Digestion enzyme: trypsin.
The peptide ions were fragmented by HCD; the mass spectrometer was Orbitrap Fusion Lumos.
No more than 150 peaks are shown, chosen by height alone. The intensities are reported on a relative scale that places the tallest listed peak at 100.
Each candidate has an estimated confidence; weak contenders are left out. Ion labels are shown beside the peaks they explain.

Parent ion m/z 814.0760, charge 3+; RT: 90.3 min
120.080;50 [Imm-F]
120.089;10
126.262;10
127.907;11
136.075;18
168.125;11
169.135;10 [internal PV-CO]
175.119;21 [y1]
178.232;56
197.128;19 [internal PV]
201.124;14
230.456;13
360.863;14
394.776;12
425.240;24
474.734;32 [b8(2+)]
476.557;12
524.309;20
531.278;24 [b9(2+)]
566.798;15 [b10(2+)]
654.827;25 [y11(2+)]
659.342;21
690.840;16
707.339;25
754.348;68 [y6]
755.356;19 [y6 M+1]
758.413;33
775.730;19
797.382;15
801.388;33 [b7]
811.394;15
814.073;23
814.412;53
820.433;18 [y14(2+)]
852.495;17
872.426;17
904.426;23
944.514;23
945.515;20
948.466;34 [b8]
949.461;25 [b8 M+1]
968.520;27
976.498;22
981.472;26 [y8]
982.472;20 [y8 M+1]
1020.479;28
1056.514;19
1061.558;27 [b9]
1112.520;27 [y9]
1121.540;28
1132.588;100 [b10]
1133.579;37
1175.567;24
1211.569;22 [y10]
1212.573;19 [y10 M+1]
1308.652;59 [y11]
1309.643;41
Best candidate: DDRFPVAFLAPVMNLPEEHSR (prob. 0.90)
Mods: none
Molecular formula: C109H166N30O32S
Calculated monoisotopic mass: 2439.2005 Da
Precursor error: +2.3 ppm
Matched intensity: 47%
Bonds covered: 9 of 20
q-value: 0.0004
Measured neutral mass: 2439.206 Da